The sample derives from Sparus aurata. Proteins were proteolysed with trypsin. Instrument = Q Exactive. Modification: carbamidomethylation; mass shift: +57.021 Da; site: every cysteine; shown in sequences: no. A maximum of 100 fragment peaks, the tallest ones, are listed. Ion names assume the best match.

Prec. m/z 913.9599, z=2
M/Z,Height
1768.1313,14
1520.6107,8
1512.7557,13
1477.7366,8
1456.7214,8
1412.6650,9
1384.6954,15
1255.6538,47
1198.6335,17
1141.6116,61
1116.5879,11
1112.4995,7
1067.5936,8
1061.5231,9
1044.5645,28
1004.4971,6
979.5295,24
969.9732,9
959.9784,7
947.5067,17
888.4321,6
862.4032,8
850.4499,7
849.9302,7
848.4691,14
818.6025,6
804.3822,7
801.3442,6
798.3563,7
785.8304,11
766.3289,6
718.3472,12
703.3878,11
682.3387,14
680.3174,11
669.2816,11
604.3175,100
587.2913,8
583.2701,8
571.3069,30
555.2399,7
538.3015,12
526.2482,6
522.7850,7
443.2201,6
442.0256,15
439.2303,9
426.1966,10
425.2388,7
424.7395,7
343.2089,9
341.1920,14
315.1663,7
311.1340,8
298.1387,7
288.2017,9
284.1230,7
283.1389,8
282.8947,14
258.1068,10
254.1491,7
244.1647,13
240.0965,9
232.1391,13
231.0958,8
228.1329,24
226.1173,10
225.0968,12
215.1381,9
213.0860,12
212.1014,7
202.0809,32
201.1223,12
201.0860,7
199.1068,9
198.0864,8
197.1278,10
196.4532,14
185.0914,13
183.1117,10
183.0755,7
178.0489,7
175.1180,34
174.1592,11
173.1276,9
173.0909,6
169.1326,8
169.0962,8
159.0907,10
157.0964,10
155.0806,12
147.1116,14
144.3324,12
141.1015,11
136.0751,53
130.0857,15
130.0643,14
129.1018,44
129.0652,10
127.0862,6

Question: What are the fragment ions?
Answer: 175.1180 (y1+), 604.3175 (y5+), 703.3878 (y6+), 850.4499 (y7+), 947.5067 (y8+), 1044.5645 (y9+), 522.7850 (y9++), 1141.6116 (y10+), 571.3069 (y10++), 1198.6335 (y11+), 1255.6538 (y12+), 1384.6954 (y13+), 1512.7557 (y15+), 202.0809 (b2+), 315.1663 (b3+), 443.2201 (b5+), 587.2913 (y5-NH3+), 298.1387 (b3-NH3+), 426.1966 (b5-NH3+), 555.2399 (b6-NH3+), 669.2816 (b8-NH3+), 766.3289 (b9-NH3+), 862.4032 (b10-H2O+), 212.1014 (GGP internal), 240.0965 (GAE-H2O internal), 258.1068 (GAE internal), 439.2303 (PPPF internal), 538.3015 (PPPFV internal)

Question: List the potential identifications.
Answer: SNIGAEGGPPPFVPFGQR
Match confidence: 99%

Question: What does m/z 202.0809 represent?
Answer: You are looking at b2+ at m/z 202.0809, which corresponds to the first 2 residues (SN), charge 1+.